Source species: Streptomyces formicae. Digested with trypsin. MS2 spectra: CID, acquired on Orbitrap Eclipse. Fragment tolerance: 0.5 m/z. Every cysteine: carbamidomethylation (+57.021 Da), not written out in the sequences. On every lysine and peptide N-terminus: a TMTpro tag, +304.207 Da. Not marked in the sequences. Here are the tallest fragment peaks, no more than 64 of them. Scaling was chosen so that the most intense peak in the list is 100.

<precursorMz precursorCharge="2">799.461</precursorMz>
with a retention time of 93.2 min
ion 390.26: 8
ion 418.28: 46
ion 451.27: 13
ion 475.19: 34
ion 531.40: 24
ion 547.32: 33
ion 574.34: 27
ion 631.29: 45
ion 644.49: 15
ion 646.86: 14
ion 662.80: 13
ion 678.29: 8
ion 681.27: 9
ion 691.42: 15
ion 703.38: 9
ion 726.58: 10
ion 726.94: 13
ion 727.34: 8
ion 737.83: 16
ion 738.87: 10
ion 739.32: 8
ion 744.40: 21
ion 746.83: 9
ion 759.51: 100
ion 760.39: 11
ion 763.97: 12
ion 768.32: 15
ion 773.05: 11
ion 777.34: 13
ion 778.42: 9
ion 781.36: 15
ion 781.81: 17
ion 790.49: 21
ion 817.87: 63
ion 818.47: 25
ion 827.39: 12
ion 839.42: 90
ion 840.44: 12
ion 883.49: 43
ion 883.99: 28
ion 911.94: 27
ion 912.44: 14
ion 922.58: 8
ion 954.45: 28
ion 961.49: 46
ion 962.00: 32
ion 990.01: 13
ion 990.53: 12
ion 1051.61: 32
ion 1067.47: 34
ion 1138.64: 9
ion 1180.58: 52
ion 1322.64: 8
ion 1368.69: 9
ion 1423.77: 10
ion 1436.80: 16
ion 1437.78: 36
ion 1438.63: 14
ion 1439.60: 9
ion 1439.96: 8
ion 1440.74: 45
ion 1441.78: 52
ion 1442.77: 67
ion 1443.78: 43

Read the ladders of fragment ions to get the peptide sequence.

At charge 2+, a precursor m/z of 799.461 gives a neutral mass of 1596.907 Da.

Series: y; read from: C-terminus; start: water plus a proton (19.018):
y(n) 547.32: +528.30 = a gap that this step does not resolve
y(n) 839.42: +292.10 = tentatively E + Y, order unknown
y(n) 954.45: +115.03 = D
y(n) 1067.47: +113.02 = L/I
y(n) 1180.58: +113.11 = L/I
Going from the last y ion to the whole peptide (MH+): 417.33 = L/I with the terminal +304.21

b series (read from the N-terminus; start 1.007, a proton):
b1 418.28: +417.27 = L/I with the terminal +304.21
b2 531.40: +113.12 = L/I
b3 644.49: +113.09 = L/I
b4 759.51: +115.02 = D
b5 922.58: +163.07 = Y
b6 1051.61: +129.03 = E
b7 1138.64: +87.03 = S
b9 1322.64: +184.00 = tentatively A + L/I, or P + S, order unknown
b10 1423.77: +101.13 = T
(MH+ - H2O) less the final b ion: 156.13 = R

So far the sequence reads LLLDYES[184.00]TR, with masses in place of the unread parts. I and L are not distinguished.

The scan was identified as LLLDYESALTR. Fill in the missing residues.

The gap of 184.00 is AL, calculated 184.121.
Whole peptide: calculated 1596.905 Da, measured 1596.907.

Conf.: almost certain, 99%
Fragment assignments: 390.26 is a1, 418.28 is b1, 531.40 is b2, 547.32 is y5, 644.49 is b3, 759.51 is b4, 760.39 is b4 iso1, 790.49 is precursor-18^2, 839.42 is y7, 840.44 is y7 iso1, 922.58 is b5, 954.45 is y8, 1051.61 is b6, 1067.47 is y9, 1138.64 is b7, 1180.58 is y10, 1322.64 is b9, 1423.77 is b10